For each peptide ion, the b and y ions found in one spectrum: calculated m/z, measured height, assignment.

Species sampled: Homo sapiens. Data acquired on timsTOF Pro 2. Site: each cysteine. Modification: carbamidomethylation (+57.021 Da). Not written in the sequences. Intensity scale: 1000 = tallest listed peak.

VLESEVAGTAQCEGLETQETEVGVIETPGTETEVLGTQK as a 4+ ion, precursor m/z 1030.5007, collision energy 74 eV
213.1598 81 b2, 342.2024 500 b3, 376.2191 346 y3, 429.2344 522 b4, 433.2405 412 y4
546.3246 1000 y5, 558.2770 294 b5, 630.3275 427 y12++, 645.3930 177 y6, 657.3454 338 b6
680.8514 566 y13++, 728.3825 74 b7, 774.4356 140 y7, 785.4039 551 b8, 875.4833 471 y8
886.4517 478 b9, 957.4888 206 b10, 1004.5259 221 y9, 1085.5474 162 b11, 1105.5735 206 y10
1162.5950 66 y11, 1245.5780 162 b12, 1259.6478 493 y12, 1360.6954 132 y13, 1431.6421 331 b14
1489.7380 74 y14, 1602.8221 74 y15, 1673.7687 353 b16, 1758.9120 404 y17, 1857.9803 434 y18
1987.0229 316 y19

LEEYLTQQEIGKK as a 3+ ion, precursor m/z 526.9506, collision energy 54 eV
243.1339 505 b2, 275.2078 516 y2, 332.2292 674 y3, 372.1765 821 b3, 445.3133 1000 y4
702.4145 463 y6, 830.4730 821 y7, 931.5208 705 y8

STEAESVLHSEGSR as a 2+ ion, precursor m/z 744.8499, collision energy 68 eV
318.1296 622 b3, 319.1725 354 y3, 389.1667 708 b4, 448.2150 205 y4, 518.2093 299 b5
535.2471 819 y5, 605.2413 299 b6, 672.3060 732 y6, 785.3900 1000 y7, 884.4584 260 y8
971.4905 575 y9, 1100.5331 402 y10, 1171.5702 811 y11, 1300.6128 779 y12

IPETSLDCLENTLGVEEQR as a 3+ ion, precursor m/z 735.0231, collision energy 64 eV
175.1190 130 y1, 211.1441 115 b2, 281.1350 117 y4++, 303.1775 202 y2, 340.1867 93 b3
432.2201 252 y3, 441.2344 180 b4, 466.2458 47 y8++, 528.2664 140 b5, 561.2627 212 y4
641.3505 68 b6, 644.3306 142 y11++, 660.3311 187 y5, 717.3526 1000 y6, 724.3459 72 y12++
756.3774 238 b7, 830.4366 113 y7, 916.4081 355 b8, 931.4843 140 y8, 932.4413 17 y16++
1029.4921 68 b9, 1045.5272 223 y9, 1158.5347 120 b10, 1174.5698 113 y10, 1272.5776 15 b11
1373.6254 75 b12, 1543.7308 107 b14

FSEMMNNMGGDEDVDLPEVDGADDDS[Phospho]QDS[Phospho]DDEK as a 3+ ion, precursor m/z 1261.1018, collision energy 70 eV
276.1554 775 y2, 364.1503 1000 b3, 391.1823 676 y3, 495.1908 478 b4, 506.2093 658 y4
626.2313 874 b5, 657.1763 757 y10++, 673.2076 478 y5, 714.6898 648 y11++, 740.2742 279 b6
750.2084 721 y12++, 778.7191 784 y13++, 788.2346 369 y6, 836.2325 567 y14++, 854.3171 360 b7
885.7668 703 y15++, 916.2932 585 y7, 950.2881 919 y16++, 985.3576 315 b8, 998.8145 901 y17++
1042.3790 504 b9, 1055.3564 928 y18++, 1083.2915 333 y8, 1099.4005 414 b10, 1112.8700 559 y19++
1162.4042 469 y20++, 1198.3185 459 y9, 1214.4275 432 b11, 1284.4390 423 y22++, 1313.3455 324 y10
1343.4701 81 b12, 1398.9739 432 y25++, 1428.3723 532 y11, 1458.4971 81 b13, 1499.4094 90 y12
1521.5156 459 y27++, 1556.4309 478 y13, 1557.5654 171 b14, 1578.5370 252 y28++, 1671.4579 198 y14
1672.5924 342 b15, 1770.5262 315 y15, 1785.6764 748 b16, 1817.6149 81 y32++, 1996.6217 189 y17

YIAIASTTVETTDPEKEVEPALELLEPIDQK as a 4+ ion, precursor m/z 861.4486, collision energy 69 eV
275.1714 482 y2, 277.1547 905 b2, 300.6712 277 y5++, 348.1918 741 b3, 390.1983 777 y3
461.2758 201 b4, 503.2824 204 y4, 532.3130 387 b5, 542.7979 248 y9++, 599.3399 150 y10++
600.3351 1000 y5, 619.3450 215 b6, 683.3848 259 y12++, 720.3926 234 b7, 729.3777 310 y6
797.4404 172 y14++, 821.4404 73 b8, 842.4618 599 y7, 920.5088 99 b9, 925.4569 223 b17++
955.5459 237 y8, 1039.5125 303 b19++, 1049.5514 84 b10, 1084.5885 204 y9, 1123.5574 88 b21++
1197.6179 325 y21++, 1197.6725 208 y10, 1251.6467 212 b12, 1262.1393 186 y22++, 1268.7096 186 y11
1365.7625 113 y12, 1366.6737 33 b13, 1491.7557 223 y27++, 1494.8051 146 y13, 1592.7690 161 b15
1849.9066 33 b17

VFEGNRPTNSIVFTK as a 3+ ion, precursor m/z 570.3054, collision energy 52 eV
247.1441 534 b2, 248.1605 780 y2, 352.1797 415 b6++, 376.1867 500 b3, 395.2289 619 y3
494.2973 508 y4, 607.3813 195 y5, 667.3647 644 y12++, 694.4134 424 y6, 703.3522 491 b6
731.8860 1000 y13++, 805.4203 373 y14++, 901.4526 568 b8, 1006.5568 246 y9, 1015.4955 441 b9
1162.6578 449 y10, 1215.6117 297 b11, 1333.7223 161 y12